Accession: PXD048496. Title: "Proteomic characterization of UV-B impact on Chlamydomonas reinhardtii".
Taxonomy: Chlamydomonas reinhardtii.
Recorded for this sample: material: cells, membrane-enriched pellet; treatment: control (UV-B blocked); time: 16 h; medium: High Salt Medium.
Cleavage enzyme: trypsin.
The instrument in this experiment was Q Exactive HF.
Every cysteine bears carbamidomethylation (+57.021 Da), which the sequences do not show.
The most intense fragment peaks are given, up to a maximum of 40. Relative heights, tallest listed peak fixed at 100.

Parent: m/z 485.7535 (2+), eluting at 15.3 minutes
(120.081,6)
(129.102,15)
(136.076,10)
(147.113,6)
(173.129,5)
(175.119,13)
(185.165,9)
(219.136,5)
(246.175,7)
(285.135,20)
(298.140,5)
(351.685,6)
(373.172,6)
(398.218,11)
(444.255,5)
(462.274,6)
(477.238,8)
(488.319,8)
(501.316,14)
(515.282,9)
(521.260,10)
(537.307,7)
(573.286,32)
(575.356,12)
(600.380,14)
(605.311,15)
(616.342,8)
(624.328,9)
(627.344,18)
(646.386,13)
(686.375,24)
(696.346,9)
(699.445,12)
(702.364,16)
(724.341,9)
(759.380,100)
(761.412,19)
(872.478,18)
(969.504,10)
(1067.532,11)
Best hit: FHLPEAEK
Estimated confidence: fairly confident, 85%
Next best: none of these, doubtful, 15%
Modifications: none
Monoisotopic mass: 969.4920 Da
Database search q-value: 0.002
Fragment annotation: immonium F 120.081, y1-H2O 129.102, y1 147.113, b2 285.135, b3 398.218, prec-NH3(2+) 477.238, y5 573.286, y6 686.375